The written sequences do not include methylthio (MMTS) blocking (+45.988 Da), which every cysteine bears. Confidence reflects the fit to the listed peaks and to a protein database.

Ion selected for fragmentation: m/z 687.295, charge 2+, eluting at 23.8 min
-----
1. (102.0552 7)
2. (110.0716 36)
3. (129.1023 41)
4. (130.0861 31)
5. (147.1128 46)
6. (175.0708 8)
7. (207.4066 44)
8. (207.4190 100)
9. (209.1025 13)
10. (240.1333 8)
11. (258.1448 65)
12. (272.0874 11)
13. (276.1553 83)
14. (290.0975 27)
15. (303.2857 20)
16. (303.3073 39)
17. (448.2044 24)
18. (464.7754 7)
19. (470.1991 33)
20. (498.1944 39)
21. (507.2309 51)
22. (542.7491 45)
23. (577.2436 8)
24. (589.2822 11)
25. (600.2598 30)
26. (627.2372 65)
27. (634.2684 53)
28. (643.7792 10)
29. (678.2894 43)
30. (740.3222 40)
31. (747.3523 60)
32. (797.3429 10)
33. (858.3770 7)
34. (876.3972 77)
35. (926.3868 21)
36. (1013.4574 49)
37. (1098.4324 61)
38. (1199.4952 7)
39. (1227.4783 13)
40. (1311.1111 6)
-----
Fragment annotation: 102.0552 = imm. E, 110.0716 = imm. H, 129.1023 = y1-H2O+, 130.0861 = y1-NH3+, 147.1128 = y1+, 175.0708 = b2+, 209.1025 = int. AH, 258.1448 = y2-H2O+, 272.0874 = b3-H2O+, 276.1553 = y2+, 290.0975 = b3+, 448.2044 = y4+, 470.1991 = a5+, 498.1944 = b5+, 507.2309 = y9++, 542.7491 = y10++, 577.2436 = y5+, 600.2598 = y11++, 627.2372 = b6+, 634.2684 = y6+, 643.7792 = y12++, 678.2894 = p-H2O++, 740.3222 = b7+, 747.3523 = y7+, 797.3429 = b8+, 858.3770 = y8-H2O+, 876.3972 = y8+, 926.3868 = b9+, 1013.4574 = y9+, 1098.4324 = b11+, 1227.4783 = b12+
Candidate peptides:
1. SSDAHELGEGDEK, confident
Chemical formula: C54H84N16O26
Monoisotopic mass: 1372.5743 Da

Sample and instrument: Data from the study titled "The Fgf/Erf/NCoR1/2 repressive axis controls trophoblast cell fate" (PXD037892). The sample was taken from Mus musculus. Experimental condition: strain: TSGFP trophoblast stem cell line; material: trophoblast stem cells; genotype: Tbl1x-3xFlag overexpression; treatment: PD0325901; dose: 3 µM; extract: anti-FLAG co-immunoprecipitation of nuclear extract, on-bead digest; method: Q Exactive HF. Proteins were subjected to digestion with trypsin. Fragment ions were generated by HCD.